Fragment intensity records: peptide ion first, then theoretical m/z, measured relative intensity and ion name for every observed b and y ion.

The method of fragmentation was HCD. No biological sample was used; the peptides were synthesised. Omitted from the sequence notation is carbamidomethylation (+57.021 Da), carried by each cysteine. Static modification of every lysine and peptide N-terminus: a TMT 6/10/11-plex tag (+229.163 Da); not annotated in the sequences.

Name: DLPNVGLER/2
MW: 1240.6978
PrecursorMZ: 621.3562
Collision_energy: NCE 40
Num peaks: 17
175.119 70 y(1)
304.162 6 y(2)
344.193 4 y(6)²⁺
345.197 100 b(1)
417.246 3 y(3)
458.281 53 b(2)
474.267 10 y(4)
555.334 6 b(3)
573.336 7 y(5)
669.377 57 b(4)
687.378 7 y(6)
768.445 12 b(5)
784.431 44 y(7)
825.467 34 b(6)
897.515 65 y(8)
938.551 7 b(7)
1067.593 6 b(8)

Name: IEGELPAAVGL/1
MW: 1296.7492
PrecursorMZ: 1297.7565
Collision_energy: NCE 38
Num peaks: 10
189.123 2 y(2)
343.254 23 b(1)
472.297 23 b(2)
527.319 2 y(6)
529.318 18 b(3)
658.361 100 b(4)
771.445 29 b(5)
868.498 5 b(6)
939.535 10 b(7)
1010.572 5 b(8)

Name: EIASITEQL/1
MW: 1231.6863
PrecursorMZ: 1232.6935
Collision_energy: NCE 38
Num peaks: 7
359.213 100 b(1)
472.297 56 b(2)
543.334 76 b(3)
630.366 100 b(4)
743.450 19 b(5)
844.498 13 b(6)
973.540 7 b(7)

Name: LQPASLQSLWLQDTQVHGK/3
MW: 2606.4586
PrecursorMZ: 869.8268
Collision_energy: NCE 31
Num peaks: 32
285.682 36 y(3)²⁺
335.216 14 y(4)²⁺
343.254 25 b(1)
376.276 32 y(1)
399.245 4 y(5)²⁺
433.297 75 y(2)
449.769 25 y(6)²⁺
471.313 43 b(2)
507.283 11 y(7)²⁺
570.356 100 y(3)
627.854 18 y(9)²⁺
639.403 14 b(4)
669.424 39 y(4)
720.893 14 y(10)²⁺
726.435 21 b(5)
777.435 7 y(11)²⁺
797.483 18 y(5)
839.519 25 b(6)
898.531 21 y(6)
967.577 21 b(7)
1013.558 36 y(7)
1054.609 29 b(8)
1069.084 11 y(17)²⁺
1088.092 11 b(17)²⁺
1116.602 4 b(18)²⁺
1141.616 36 y(8)
1167.693 64 b(9)
1254.700 25 y(9)
1353.773 25 b(10)
1440.780 14 y(10)
1466.857 14 b(11)
1709.942 4 b(13)

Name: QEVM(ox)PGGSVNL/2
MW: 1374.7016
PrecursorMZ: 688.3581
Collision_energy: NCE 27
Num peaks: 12
132.102 2 y(1)
246.145 23 y(2)
345.213 4 y(3)
358.229 2 b(1)
487.271 3 b(2)
586.340 11 b(3)
643.341 21 y(7)
733.375 100 b(4)
887.449 7 b(6)
944.471 9 b(7)
1031.503 14 b(8)
1130.571 19 b(9)

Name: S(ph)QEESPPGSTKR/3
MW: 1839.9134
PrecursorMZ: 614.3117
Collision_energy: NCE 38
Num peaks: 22
175.119 32 y(1)
266.692 3 y(2)²⁺
360.732 4 y(4)²⁺
389.243 3 y(5)²⁺
397.169 21 b(1)
437.769 14 y(6)²⁺
486.295 100 y(7)²⁺
525.227 2 b(2)
529.811 96 y(8)²⁺
532.377 1 y(2)
594.333 35 y(9)²⁺
654.270 14 b(3)
658.854 18 y(10)²⁺
722.883 22 y(11)²⁺
777.478 4 y(5)
783.312 15 b(4)
833.908 6 b(11)²⁺
870.344 10 b(5)
874.531 17 y(6)
971.584 11 y(7)
1058.616 4 y(8)
1187.658 1 y(9)

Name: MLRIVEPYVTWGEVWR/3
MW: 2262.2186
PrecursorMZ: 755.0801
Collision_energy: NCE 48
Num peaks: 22
175.119 100 y(1)
315.702 63 b(3)²⁺
361.211 53 b(1)
372.244 7 b(4)²⁺
421.778 8 b(5)²⁺
460.267 24 y(3)
474.295 28 b(2)
486.299 28 b(6)²⁺
534.826 28 b(7)²⁺
616.357 20 b(8)²⁺
630.396 8 b(3)
646.331 21 y(5)
665.891 7 b(9)²⁺
743.480 3 b(4)
809.455 2 b(11)²⁺
832.410 8 y(6)
933.458 12 y(7)
971.591 10 b(6)
1032.526 6 y(8)
1195.589 2 y(9)
1231.707 4 b(8)
1292.642 6 y(10)

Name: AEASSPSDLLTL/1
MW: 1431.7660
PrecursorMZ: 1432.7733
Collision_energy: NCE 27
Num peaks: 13
301.207 7 b(1)
430.250 20 b(2)
501.287 19 b(3)
588.319 28 b(4)
675.351 72 b(5)
758.429 21 y(7)
845.461 7 y(8)
859.436 11 b(7)
974.463 100 b(8)
1087.547 59 b(9)
1132.573 4 y(11)
1200.631 88 b(10)
1301.679 48 b(11)

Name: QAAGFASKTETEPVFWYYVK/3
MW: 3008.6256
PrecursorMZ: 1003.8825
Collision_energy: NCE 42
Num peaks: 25
120.081 13 imm. F
358.229 74 b(1)
376.276 100 y(1)
429.266 47 b(2)
475.344 49 y(2)
500.303 29 b(3)
557.324 26 b(4)
610.364 15 b(8)²⁺
638.407 48 y(3)
660.887 9 b(9)²⁺
704.393 25 b(5)
725.409 27 b(10)²⁺
775.430 22 b(6)
775.933 17 b(11)²⁺
801.471 32 y(4)
840.454 49 b(12)²⁺
862.462 10 b(7)
888.980 22 b(13)²⁺
938.514 20 b(14)²⁺
987.550 16 y(5)
1012.049 8 b(15)²⁺
1134.619 10 y(6)
1219.720 2 b(8)
1330.740 7 y(8)
1449.810 3 b(10)

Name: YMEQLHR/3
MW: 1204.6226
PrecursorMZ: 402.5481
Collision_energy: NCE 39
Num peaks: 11
156.593 13 y(2)²⁺
175.119 64 y(1)
213.135 2 y(3)²⁺
312.178 42 y(2)
393.234 100 b(1)
425.262 23 y(3)
524.274 36 b(2)
553.320 7 y(4)
653.317 17 b(3)
682.363 3 y(5)
781.375 3 b(4)

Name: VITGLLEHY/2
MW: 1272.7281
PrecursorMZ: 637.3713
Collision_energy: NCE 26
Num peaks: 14
319.140 40 y(2)
329.239 4 b(1)
442.323 3 b(2)
448.183 9 y(3)
543.370 2 b(3)
546.834 97 b(8)²⁺
561.267 4 y(4)
600.392 4 b(4)
713.476 22 b(5)
731.372 1 y(6)
826.560 28 b(6)
832.420 2 y(7)
945.504 5 y(8)
955.603 100 b(7)